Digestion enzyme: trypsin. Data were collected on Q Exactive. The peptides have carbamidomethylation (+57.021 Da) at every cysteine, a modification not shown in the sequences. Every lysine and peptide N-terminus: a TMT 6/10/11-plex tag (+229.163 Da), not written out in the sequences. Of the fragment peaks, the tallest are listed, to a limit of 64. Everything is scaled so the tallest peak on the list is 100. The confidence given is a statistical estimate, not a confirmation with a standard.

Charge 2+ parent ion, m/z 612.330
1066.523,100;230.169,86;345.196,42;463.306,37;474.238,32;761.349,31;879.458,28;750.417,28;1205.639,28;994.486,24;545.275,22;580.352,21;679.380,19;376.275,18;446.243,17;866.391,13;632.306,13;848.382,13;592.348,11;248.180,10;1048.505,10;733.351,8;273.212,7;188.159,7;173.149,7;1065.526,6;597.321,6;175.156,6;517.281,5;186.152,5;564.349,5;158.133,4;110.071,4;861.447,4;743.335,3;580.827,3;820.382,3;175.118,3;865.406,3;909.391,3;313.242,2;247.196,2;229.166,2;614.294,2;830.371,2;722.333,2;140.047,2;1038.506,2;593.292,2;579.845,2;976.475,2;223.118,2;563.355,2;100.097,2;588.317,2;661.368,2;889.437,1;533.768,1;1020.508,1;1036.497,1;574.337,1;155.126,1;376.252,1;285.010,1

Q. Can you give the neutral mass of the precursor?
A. From (m/z − 1.00728) × 2 we get 1222.645 Da.

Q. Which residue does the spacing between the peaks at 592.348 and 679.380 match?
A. The step is 87.032; serine (S) has residue mass 87.032 and matches it.

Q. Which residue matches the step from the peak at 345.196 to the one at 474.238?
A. Delta = 129.042; match: glutamate (E) (residue mass 129.043).

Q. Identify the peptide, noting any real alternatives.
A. DEASESK
ID confidence: 99%

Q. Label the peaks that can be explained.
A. cleaved tag (230.17), b1 (345.20), y1 (376.28), a2 (446.24), y2 (463.31), b2 (474.24), a3 (517.28), b3 (545.28), y3-H2O (574.34), y3 (592.35), b4-H2O (614.29), b4 (632.31), y4-H2O (661.37), y4 (679.38), a5 (733.35), b5-H2O (743.34), y5 (750.42), b5 (761.35), a6 (820.38), b6-H2O (830.37), b6 (848.38), y6-H2O (861.45), y6 (879.46)